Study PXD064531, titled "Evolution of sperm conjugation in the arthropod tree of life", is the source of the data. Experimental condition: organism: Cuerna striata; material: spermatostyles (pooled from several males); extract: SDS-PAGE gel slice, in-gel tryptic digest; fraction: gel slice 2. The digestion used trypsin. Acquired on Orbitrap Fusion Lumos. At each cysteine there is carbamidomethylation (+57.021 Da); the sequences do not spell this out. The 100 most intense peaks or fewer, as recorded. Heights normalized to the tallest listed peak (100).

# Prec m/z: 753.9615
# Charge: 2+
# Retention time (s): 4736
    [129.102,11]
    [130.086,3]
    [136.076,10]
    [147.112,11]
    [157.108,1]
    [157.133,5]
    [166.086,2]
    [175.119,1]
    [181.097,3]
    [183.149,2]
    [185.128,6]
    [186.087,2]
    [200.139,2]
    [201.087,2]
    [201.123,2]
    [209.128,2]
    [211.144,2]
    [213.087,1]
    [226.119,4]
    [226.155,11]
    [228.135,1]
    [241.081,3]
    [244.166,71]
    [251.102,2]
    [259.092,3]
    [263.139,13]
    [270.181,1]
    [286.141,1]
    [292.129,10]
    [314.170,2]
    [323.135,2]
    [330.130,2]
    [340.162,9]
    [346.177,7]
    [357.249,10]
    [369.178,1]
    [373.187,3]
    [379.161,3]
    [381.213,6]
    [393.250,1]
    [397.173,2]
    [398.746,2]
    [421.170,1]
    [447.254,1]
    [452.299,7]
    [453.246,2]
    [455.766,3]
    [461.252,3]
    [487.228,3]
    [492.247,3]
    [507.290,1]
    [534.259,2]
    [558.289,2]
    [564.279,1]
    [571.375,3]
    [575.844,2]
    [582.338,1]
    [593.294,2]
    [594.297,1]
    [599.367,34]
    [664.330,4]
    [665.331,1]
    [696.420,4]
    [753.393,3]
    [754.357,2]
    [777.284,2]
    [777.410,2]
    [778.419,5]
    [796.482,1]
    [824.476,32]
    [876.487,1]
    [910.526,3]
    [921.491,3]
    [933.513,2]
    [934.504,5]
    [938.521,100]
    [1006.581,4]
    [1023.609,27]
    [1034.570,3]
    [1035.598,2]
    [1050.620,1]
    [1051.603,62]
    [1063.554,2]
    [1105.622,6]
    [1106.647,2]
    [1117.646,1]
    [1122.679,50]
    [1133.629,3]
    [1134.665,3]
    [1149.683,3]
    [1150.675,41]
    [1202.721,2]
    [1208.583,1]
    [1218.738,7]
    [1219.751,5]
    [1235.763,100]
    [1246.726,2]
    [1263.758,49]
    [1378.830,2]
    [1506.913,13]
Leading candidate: RPVVFPQNLVLPK (99%)
PTMs: none
Formula: C72H119N19O16
Calculated monoisotopic mass: 1505.9082 Da
Bonds covered: 9 of 12
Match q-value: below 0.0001
Protein match: Hemocyanin C-terminal domain-containing protein (g.21748, A0A1B6F5E8)
Stretches of unproven order: R1-V4
Matched peaks:
y1 147.112
y2 244.166
y3 357.249
b4 452.299
b5 599.367
b6 696.420
b7 824.476
b8 938.521
b9 1051.603
b10 1150.675
b10^2 575.844
b11 1263.758
y1-H2O 129.102
y1-NH3 130.086
y2-H2O 226.155
b5-NH3 582.338
b8-NH3 921.491
b8-NH3^2 461.252
b9-NH3 1034.570
b11-NH3 1246.726
a5 571.375
a7 796.482
a8 910.526
a9 1023.609
a10 1122.679
a11 1235.763
parent 1506.913
int. LP-CO 183.149
int. NL-CO 200.139
int. LP 211.144
int. PQ 226.119
int. NL 228.135
int. PQN 340.162
int. FPQ 373.187
int. PQNL 453.246
int. FPQN 487.228